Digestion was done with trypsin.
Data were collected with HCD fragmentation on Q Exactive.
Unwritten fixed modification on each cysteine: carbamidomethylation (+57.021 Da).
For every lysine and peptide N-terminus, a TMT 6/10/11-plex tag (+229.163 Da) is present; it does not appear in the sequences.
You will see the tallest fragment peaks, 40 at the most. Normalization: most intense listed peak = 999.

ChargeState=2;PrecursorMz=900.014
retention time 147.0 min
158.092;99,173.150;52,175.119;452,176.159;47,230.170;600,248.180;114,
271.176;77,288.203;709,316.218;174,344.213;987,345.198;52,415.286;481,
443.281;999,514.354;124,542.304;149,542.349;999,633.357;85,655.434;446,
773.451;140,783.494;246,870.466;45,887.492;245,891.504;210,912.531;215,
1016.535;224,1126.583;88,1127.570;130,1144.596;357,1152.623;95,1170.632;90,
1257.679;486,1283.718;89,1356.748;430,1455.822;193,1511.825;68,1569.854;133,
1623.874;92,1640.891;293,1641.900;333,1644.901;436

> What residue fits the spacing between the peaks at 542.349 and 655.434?
The residue mass of leucine or isoleucine (L/I) is 113.084, which matches the gap of 113.085.

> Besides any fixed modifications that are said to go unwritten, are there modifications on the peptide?
No, nothing to report.

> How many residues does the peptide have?
It has 14 residues.

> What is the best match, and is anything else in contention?
- NVVIQENGSLVEIR | 0.99

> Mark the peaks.
443.281 b2, 542.349 b3, 344.213 b1, 288.203 y2, 230.170 whole tag, 1257.679 y11, 415.286 a2, 175.119 y1, 655.434 b4, 1356.748 y12, 1144.596 y10, 783.494 b5, 887.492 y8, 1016.535 y9, 912.531 b6, 891.504 prec-NH3++, 1455.822 y13, 316.218 a1, 773.451 y7, 1127.570 y10-NH3, 514.354 a3, 158.092 y1-NH3, 1152.623 b9-H2O, 1170.632 b9, 1283.718 b10, 1126.583 y10-H2O, 271.176 y2-NH3, 1511.825 b12, 870.466 y8-NH3